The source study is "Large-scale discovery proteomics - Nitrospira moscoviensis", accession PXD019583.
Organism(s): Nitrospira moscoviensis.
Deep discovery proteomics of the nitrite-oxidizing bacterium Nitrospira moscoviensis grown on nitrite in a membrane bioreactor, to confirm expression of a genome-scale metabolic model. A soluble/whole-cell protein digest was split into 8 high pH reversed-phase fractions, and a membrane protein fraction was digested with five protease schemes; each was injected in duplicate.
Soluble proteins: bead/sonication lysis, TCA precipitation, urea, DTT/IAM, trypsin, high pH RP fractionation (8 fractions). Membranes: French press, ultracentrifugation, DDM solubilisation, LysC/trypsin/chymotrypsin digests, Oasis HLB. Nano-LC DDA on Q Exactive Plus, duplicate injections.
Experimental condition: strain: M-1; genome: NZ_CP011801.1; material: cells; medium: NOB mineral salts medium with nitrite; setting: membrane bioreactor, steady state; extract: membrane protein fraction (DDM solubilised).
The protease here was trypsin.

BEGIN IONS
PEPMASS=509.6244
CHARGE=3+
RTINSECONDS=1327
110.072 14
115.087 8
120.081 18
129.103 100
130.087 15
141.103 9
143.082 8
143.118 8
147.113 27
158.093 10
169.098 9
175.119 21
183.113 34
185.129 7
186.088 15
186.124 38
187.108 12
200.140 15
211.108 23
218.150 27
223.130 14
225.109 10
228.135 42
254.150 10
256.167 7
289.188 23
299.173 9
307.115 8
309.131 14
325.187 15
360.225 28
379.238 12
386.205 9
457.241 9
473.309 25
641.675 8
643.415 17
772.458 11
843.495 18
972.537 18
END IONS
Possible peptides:
* LNAAGKEAEGILAAAK, 99%
PTMs: none
Precursor error: +3.2 ppm
Bond coverage: 11 of 15
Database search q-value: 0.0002
Source protein: ATP synthase subunit b (atpF, A0A0K2GI75)
Protein positions: 71-86
Organism: Nitrospira moscoviensis
Peak identities: 147.113 y1, 218.150 y2, 289.188 y3, 360.225 y4, 473.309 y5, 643.415 y7, 772.458 y8, 843.495 y9, 972.537 y10, 228.135 b2, 299.173 b3, 129.103 y1-H2O, 130.087 y1-NH3, 211.108 b2-NH3, 200.140 a2, 115.087 internal AA-CO, 143.082 internal AA, 158.093 internal NA-CO, 185.129 internal LA, 186.088 internal NA, 186.124 internal GK, 256.167 internal LAA, 386.205 internal AGKE